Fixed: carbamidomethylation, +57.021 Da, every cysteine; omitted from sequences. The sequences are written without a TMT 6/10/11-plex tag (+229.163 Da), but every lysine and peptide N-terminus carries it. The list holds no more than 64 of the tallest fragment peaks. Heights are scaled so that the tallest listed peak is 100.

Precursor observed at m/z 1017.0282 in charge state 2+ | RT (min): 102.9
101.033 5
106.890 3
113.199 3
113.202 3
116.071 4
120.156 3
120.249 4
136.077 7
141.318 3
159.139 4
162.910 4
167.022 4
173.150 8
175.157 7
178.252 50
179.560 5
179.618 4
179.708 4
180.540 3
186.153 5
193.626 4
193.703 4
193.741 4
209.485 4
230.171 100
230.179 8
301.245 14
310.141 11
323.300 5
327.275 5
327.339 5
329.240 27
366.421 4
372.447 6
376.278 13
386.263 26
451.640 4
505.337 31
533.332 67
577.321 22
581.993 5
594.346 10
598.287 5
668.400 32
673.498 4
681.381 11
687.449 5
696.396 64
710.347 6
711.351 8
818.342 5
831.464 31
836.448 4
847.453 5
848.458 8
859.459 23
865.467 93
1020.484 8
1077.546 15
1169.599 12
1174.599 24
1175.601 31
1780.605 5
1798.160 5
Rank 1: VGFYYPPDPSSW[+31.9898]K
Probability correct: 90%
Lower-ranked matches: none
Elemental formula: C92[13C]8H139N17[15N]2O26; Monoisotopic mass: 2032.0348 Da; Matched intensity: 72%; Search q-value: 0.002; From protein: D-lactate dehydrogenase (Cytochrome) (Dhaf_4382, B8FVI5); Residues: 124-136
Interpreted peaks:
101.033 5 ?
106.890 3 ?
113.199 3 ?
113.202 3 ?
116.071 4 ?
120.156 3 ?
120.249 4 ?
136.077 7 imm(Y)
141.318 3 ?
159.139 4 ?
162.910 4 ?
167.022 4 ?
173.150 8 ?
175.157 7 ?
178.252 50 ?
179.560 5 ?
179.618 4 ?
179.708 4 ?
180.540 3 ?
186.153 5 ?
193.626 4 ?
193.703 4 ?
193.741 4 ?
209.485 4 ?
230.171 100 intact tag
230.179 8 ?
301.245 14 a_1
310.141 11 int(PPD)
323.300 5 ?
327.275 5 ?
327.339 5 ?
329.240 27 b_1
366.421 4 ?
372.447 6 ?
376.278 13 y_1
386.263 26 b_2
451.640 4 ?
505.337 31 a_3
533.332 67 b_3
577.321 22 y_2-NH3
581.993 5 ?
594.346 10 y_2
598.287 5 ?
668.400 32 a_4
673.498 4 ?
681.381 11 y_3
687.449 5 ?
696.396 64 b_4
710.347 6 ?
711.351 8 ?
818.342 5 ?
831.464 31 a_5
836.448 4 ?
847.453 5 y_5-H2O
848.458 8 ?
859.459 23 b_5
865.467 93 y_5
1020.484 8 ?
1077.546 15 y_7
1169.599 12 ?
1174.599 24 y_8
1175.601 31 y_8+i
1780.605 5 ?
1798.160 5 ?

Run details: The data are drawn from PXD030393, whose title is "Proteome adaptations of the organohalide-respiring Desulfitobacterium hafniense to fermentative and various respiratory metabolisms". Sample organism: Desulfitobacterium hafniense DCB-2. Sample details: strain: DCB-2; material: cells; extract: OFF-Gel peptide fraction; fraction: 06. The peptides result from digestion with trypsin. The peptide ions were fragmented by HCD; the mass spectrometer was Orbitrap Fusion Lumos.